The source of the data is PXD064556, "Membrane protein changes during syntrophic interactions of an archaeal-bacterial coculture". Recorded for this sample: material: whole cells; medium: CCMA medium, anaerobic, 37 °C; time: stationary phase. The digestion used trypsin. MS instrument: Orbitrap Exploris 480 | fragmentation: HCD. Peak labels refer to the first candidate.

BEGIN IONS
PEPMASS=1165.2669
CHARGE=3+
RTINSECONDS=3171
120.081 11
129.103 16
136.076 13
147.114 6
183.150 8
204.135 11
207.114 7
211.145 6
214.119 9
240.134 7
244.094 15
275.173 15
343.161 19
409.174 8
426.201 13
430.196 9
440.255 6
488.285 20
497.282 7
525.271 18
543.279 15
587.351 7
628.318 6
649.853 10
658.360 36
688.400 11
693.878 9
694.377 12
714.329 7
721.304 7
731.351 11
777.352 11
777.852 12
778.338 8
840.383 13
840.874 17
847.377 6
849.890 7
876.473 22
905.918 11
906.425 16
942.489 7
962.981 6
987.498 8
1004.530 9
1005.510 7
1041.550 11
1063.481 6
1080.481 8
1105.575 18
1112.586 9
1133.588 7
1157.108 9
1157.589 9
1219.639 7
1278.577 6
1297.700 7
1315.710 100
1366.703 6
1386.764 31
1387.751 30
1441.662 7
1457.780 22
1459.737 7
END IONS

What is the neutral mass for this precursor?
That works out to 3492.779 Da: (m/z − 1.00728) × 3.

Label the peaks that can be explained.
| m/z | ion |
|---|---|
| 147.114 | y1 +K |
| 204.135 | y2 +G |
| 275.173 | y3 +A |
| 488.285 | y5 +NV |
| 587.351 | y6 +V |
| 688.400 | y7 +T |
| 876.473 | y9 +GM |
| 1004.530 | y10 +Q |
| 1105.575 | y11 +T |
| 1315.710 | y13 +PL |
| 658.360 | y13(2+) |
| 1386.764 | y14 +A |
| 693.878 | y14(2+) |
| 1457.780 | y15 +A |
| 244.094 | b3 +GGE |
| 343.161 | b4 +V |
| 430.196 | b5 +S |
| 543.279 | b6 +I |
| 731.351 | b8 +GM |
| 129.103 | y1-18 |
| 987.498 | y10-17 |
| 1297.700 | y13-18 |
| 649.853 | y13-17(2+) |
| 525.271 | b6-18 |
| 183.150 | PL-28 internal |
| 211.145 | PL internal |
| 214.119 | VN internal |
| 240.134 | AAP internal |
| 440.255 | PLTQ internal |
| 628.318 | PLTQGM internal |
| 136.076 | immonium Y |
| 694.377 | y14(2+) 13C |

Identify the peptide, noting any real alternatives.
GGEVSIGMDESSQYLSGLLLAAPLTQGMTVNVAGK (prob. 0.99)